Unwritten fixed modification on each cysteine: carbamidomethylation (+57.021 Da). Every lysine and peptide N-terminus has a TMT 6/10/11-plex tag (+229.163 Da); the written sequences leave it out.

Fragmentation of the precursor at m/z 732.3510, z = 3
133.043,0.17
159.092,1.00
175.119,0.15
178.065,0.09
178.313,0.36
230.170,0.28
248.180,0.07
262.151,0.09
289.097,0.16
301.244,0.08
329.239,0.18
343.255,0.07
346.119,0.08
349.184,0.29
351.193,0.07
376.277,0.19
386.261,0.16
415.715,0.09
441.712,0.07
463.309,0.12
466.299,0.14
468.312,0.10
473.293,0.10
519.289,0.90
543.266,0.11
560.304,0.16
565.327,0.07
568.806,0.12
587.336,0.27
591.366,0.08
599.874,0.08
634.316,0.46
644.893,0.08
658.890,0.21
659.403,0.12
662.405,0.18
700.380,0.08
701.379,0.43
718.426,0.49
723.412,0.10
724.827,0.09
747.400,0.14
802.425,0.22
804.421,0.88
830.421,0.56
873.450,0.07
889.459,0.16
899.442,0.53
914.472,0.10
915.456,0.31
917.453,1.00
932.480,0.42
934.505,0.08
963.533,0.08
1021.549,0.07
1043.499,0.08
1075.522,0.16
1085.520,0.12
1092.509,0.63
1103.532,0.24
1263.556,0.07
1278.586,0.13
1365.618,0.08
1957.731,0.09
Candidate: VGSNNESWCQGLDGLSSR [high]
Modified residues: only the fixed ones; Molecular formula: C87[13C]4H144N27[15N]O33S; Explained intensity: 72%; Measured neutral mass: 2194.031 Da; Cleavage: one end was not made by the enzyme
Peak identities:
y1 175.119
y2 262.151
y3 349.184
y5 519.289
y6 634.316
y7 747.400
y8 804.421
y9 932.480
y10 1092.509
y11 1278.586
y12 1365.618
b1 329.239
b2 386.261
b3 473.293
b4 587.336
b5 701.379
b6 830.421
b7 917.453
b8 1103.532
b9 1263.556
y9-H2O 914.472
y9-NH3 915.456
b7-H2O 899.442
b8-H2O 1085.520
a1 301.244
a6 802.425
a7 889.459
CQ internal 289.097
CQG internal 346.119
Imm-C(cam) 133.043
Imm-W 159.092
intact tag 230.170

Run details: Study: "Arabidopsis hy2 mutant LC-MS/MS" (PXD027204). Sampled organism(s): Arabidopsis thaliana. Protease for the digest: trypsin. Precursors were fragmented using HCD; instrument: Orbitrap Fusion Lumos.